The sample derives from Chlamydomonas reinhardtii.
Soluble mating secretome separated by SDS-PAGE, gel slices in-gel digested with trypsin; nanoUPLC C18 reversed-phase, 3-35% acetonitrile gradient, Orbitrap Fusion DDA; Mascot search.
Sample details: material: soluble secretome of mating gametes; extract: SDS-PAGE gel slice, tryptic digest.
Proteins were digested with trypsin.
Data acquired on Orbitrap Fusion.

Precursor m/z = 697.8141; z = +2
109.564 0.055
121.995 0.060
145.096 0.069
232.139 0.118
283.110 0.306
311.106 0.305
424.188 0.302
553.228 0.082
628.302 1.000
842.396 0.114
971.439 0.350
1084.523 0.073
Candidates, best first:
  M[Oxidation]YIEVDPSPDGR - 0.90
PTMs: oxidation on M1
Mass error: -3.4 ppm
Backbone bonds with an ion: 5 of 11
From protein: Probable glutamyl endopeptidase, chloroplastic (CHLRE_07g313122v5, A0A2K3DII0)
Interpreted peaks:
y2: 232.139
y6: 628.302
y8: 842.396
y9: 971.439
y10: 1084.523
b2: 311.106
b3: 424.188
b4: 553.228
a2: 283.110